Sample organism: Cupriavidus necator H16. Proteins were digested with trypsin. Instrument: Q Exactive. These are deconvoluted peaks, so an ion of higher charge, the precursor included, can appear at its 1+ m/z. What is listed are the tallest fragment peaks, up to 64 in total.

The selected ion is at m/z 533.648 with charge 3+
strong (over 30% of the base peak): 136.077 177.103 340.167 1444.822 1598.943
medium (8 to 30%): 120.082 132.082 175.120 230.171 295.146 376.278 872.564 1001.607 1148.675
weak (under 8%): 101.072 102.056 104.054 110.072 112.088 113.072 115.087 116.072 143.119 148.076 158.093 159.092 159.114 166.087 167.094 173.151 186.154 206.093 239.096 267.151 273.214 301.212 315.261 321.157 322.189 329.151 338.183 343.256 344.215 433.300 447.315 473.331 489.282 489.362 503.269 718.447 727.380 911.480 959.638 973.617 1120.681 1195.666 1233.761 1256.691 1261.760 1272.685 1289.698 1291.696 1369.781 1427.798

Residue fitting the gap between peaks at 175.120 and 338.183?
A residue mass of 163.063, that of tyrosine (Y), matches the observed gap of 163.063.

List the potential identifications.
(+229.16)-LK(+229.16)GDEFLYR, probability 0.99

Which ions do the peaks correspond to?
102.056 imm E | 112.088 imm R-NH3 | 120.082 imm F | 136.077 imm Y | 158.093 y1-NH3+ | 175.120 y1+ | 230.171 cleaved tag | 315.261 a1+ | 321.157 y2-NH3+ | 338.183 y2+ | 343.256 b1+ | 727.380 y5+ | 872.564 b4+ | 973.617 a5+ | 1001.607 b5+ | 1120.681 a6+ | 1148.675 b6+ | 1233.761 a7+ | 1256.691 y8+ | 1261.760 b7+ | 1598.943 precursor+

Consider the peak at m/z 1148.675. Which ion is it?
Ion: b6+. m/z: 1148.675. Corresponds to the first 6 residues (LKGDEF), charge 1+.

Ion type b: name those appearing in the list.
b1, b4, b5, b6 and b7.

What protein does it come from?
Cyclic nucleotide-binding domain-containing protein (hoxI, Q79IN9), residues 40 to 48.

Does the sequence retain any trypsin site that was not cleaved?
The enzyme failed to cut after K2, giving a count of 1.